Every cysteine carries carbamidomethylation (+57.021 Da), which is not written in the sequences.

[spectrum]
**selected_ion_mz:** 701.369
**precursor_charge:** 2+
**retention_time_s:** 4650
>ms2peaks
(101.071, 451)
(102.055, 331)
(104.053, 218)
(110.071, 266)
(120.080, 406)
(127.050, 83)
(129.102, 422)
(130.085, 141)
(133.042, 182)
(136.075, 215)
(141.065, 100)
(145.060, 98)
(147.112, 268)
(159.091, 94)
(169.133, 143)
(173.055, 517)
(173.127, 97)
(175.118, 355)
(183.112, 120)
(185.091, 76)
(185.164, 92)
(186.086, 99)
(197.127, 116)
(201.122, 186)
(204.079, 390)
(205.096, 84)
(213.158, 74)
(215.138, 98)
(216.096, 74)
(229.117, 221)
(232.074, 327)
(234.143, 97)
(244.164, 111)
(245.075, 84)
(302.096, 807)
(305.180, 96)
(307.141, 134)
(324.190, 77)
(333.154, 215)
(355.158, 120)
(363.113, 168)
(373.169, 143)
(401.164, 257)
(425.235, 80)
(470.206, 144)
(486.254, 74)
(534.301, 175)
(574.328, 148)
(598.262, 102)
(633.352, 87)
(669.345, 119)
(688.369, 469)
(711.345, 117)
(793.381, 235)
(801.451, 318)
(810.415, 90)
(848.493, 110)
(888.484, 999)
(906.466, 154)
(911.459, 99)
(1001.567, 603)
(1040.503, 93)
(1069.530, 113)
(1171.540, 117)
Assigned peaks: y1 +R = 175.12, y5 = 574.33, y6 +N = 688.37, y7 +I = 801.45, y8 +S = 888.48, y9 +L = 1001.57, b2 +GD = 173.06, b3 +E = 302.10, b4 +V = 401.16, a2 = 145.06, a4 = 373.17, Q immonium = 101.07, E immonium = 102.06
Best match: GDEVLSINGQTLR
Probability: 0.99
Modifications: none
Calculated mass: 1400.7260 Da
Bonds covered: 8 of 12
Protein's organism: Sparus aurata
Neutral mass: 1400.723 Da
Residues whose order the peaks leave open: G1-D2, G9-L12

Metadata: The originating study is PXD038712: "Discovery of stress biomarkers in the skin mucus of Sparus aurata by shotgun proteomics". The sample was obtained from Sparus aurata. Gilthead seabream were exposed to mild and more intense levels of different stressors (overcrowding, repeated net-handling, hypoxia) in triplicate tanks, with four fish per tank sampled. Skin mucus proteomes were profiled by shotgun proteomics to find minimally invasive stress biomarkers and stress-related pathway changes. Sample conditions: material: skin mucus; treatment: hypoxia. Protease: trypsin. MS instrument: Q Exactive.